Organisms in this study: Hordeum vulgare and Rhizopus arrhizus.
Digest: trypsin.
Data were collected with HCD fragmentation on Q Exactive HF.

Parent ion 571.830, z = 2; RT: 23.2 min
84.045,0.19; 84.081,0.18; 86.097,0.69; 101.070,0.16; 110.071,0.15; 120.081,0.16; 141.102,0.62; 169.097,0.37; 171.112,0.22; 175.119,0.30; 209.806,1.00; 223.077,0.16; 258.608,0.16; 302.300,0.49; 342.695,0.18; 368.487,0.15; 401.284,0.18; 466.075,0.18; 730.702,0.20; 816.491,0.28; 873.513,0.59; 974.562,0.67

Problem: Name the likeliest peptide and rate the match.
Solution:
- APTGSNTILIR: secure, 99%

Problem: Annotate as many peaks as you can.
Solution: 86.097 is L/I immonium; 141.102 is a2; 169.097 is b2; 175.119 is y1; 401.284 is y3; 816.491 is y7; 873.513 is y8; 974.562 is y9

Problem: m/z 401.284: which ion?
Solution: m/z 401.284 is y3: the last 3 residues (LIR), charge 1+.